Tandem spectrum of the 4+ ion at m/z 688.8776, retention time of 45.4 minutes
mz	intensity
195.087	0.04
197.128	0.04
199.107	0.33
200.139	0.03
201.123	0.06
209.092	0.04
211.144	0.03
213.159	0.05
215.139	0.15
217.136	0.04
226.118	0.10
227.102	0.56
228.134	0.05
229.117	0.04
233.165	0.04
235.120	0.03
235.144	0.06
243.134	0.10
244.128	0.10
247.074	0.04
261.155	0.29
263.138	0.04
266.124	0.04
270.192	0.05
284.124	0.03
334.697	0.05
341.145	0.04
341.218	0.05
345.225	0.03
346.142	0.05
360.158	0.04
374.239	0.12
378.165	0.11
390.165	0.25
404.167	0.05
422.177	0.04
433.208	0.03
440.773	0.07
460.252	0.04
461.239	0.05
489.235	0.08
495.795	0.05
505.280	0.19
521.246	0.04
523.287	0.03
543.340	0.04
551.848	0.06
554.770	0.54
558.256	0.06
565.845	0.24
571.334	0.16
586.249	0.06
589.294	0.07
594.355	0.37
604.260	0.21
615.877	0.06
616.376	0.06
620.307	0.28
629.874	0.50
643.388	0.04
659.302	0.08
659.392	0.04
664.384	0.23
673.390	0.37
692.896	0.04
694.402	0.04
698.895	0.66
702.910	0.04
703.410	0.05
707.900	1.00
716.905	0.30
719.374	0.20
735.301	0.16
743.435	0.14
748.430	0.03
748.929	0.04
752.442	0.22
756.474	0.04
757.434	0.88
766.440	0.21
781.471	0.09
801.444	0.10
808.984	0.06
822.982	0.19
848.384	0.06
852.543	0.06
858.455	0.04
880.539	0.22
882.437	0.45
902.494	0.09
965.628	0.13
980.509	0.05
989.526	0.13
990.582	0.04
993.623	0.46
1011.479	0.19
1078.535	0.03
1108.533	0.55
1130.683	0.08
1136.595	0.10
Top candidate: RLPGFPIVLHGASSVIPEYVDMINK
Confidence: confident
Elemental formula: C127H202N32O34S
Theoretical neutral mass: 2751.4782 Da
Share of listed intensity explained: 75%
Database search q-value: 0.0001
Measured neutral mass: 2751.481 Da
Stretches of unproven order: R1-L2, P3-F5, N24-K25
Peaks accounted for:
- 261.155: y2
- 374.239: y3
- 505.280: y4
- 620.307: y5
- 719.374: y6
- 882.437: y7
- 1011.479: y8
- 1108.533: y9
- 554.770: y9^2+
- 270.192: b2
- 571.334: b5
- 334.697: b6^2+
- 781.471: b7
- 880.539: b8
- 440.773: b8^2+
- 993.623: b9
- 1130.683: b10
- 565.845: b10^2+
- 594.355: b11^2+
- 629.874: b12^2+
- 673.390: b13^2+
- 716.905: b14^2+
- 766.440: b15^2+
- 822.982: b16^2+
- 244.128: y2-NH3
- 433.208: y7-NH3^2+
- 664.384: b13-H2O^2+
- 707.900: b14-H2O^2+
- 757.434: b15-H2O^2+
- 543.340: a5
- 852.543: a8
- 965.628: a9
- 195.087: internal HG
- 199.107: internal PE-CO
- 200.139: internal IN-CO
- 209.092: internal PE-H2O
- 211.144: internal LP
- 213.159: internal IV
- 227.102: internal PE
- 228.134: internal IN
- 235.144: internal YV-CO
- 247.074: internal DM
- 263.138: internal YV
- 266.124: internal HGA
- 346.142: internal VDM
- 360.158: internal DMI
- 378.165: internal YVD
- 390.165: internal PEY
- 489.235: internal PEYV
- 604.260: internal PEYVD
- 735.301: internal PEYVDM

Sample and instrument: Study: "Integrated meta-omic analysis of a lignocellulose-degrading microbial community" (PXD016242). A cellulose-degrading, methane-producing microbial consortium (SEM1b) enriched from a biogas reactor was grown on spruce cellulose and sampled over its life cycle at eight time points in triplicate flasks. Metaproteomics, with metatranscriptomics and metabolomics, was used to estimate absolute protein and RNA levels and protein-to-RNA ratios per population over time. The sample: organism: SEM1b microbial consortium (Ruminiclostridium thermocellum, Coprothermobacter proteolyticus, Methanothermobacter thermautotrophicus and others); material: cells from culture; medium: spruce cellulose medium; time: 13 h. Peptides were generated by digestion with trypsin. Run on Q Exactive, fragmented with HCD.